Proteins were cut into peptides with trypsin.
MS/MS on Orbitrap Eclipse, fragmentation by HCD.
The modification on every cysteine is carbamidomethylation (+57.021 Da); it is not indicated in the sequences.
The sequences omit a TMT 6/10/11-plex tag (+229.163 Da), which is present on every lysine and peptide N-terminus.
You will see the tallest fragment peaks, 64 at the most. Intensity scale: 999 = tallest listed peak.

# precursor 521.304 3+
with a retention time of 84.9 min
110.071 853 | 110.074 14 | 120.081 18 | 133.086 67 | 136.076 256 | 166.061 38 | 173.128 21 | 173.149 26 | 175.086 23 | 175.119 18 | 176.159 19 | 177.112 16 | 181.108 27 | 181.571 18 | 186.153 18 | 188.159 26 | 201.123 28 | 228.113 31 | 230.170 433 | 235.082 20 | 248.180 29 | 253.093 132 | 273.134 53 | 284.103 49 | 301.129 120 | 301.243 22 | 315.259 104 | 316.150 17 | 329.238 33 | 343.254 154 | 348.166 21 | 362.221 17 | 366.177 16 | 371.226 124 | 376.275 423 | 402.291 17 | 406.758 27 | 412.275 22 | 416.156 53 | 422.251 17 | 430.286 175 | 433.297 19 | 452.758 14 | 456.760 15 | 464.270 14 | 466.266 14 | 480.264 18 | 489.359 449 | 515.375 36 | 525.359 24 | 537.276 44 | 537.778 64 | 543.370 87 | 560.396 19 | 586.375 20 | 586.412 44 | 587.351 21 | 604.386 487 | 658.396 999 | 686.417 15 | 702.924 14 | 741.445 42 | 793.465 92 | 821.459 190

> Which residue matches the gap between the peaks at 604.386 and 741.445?
That is a gap of 137.059, so it matches histidine (H) (residue mass 137.059).

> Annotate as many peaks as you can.
376.28 -> y1 +K | 489.36 -> y2 +I | 604.39 -> y3 +D | 741.45 -> y4 +H | 371.23 -> y4(2+) | 452.76 -> y5(2+) +Y | 343.25 -> b1 +I | 430.29 -> b2 +S | 543.37 -> b3 +L | 658.40 -> b4 +D | 821.46 -> b5 +Y | 537.28 -> b7(2+) +HD | 586.38 -> y3-H2O | 362.22 -> y4-H2O(2+) | 412.28 -> b2-H2O | 525.36 -> b3-H2O | 315.26 -> a1 | 402.29 -> a2 | 515.38 -> a3 | 793.47 -> a5 | 173.13 -> SL-CO internal | 201.12 -> SL internal | 253.09 -> HD internal | 273.13 -> YH-CO internal | 301.13 -> YH internal | 316.15 -> SLD internal | 366.18 -> HDI internal | 416.16 -> DYH internal | 110.07 -> imm H | 136.08 -> imm Y | 230.17 -> tag ion

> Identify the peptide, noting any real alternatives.
ISLDYHDIK [0.99]

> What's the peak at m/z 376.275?
m/z 376.275 corresponds to y1, i.e. the last residue (K), charge 1+.